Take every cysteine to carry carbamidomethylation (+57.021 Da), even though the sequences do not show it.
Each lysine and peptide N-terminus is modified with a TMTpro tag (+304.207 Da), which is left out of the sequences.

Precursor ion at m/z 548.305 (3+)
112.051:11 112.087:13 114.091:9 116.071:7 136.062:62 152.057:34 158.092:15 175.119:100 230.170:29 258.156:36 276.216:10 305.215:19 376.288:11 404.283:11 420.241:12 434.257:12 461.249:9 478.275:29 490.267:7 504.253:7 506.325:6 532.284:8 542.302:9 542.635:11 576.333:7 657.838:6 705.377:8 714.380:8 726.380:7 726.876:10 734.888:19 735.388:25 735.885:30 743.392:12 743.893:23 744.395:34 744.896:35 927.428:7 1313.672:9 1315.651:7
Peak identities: {"175.12": "y1 +R", "420.24": "b1 +D", "576.33": "b2 +R", "705.38": "b3 +E", "734.89": "b7++", "158.09": "y1-NH3", "461.25": "y5-NH3++", "726.38": "b7-NH3++", "542.30": "prec-H2O+++", "542.64": "prec-NH3+++", "112.09": "imm. R-NH3", "726.88": "b7-NH3++ iso1", "735.39": "b7++ iso1", "735.89": "b7++ iso2"}
Proposed sequence: DRESEKDR
Certainty: 0.95
PTMs: only the fixed ones
Chemical formula: C55[13C]14H117N17[15N]4O24
Monoisotopic mass: 1641.8931 Da
Explained intensity: 38%
Species: Homo sapiens
Residues the ladder does not order: S4-D7

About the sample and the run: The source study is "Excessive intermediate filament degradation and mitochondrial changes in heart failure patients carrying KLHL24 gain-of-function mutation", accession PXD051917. The specimen is from Homo sapiens. Digest: trypsin. Mass spectrometer Orbitrap Exploris 480, fragmentation HCD.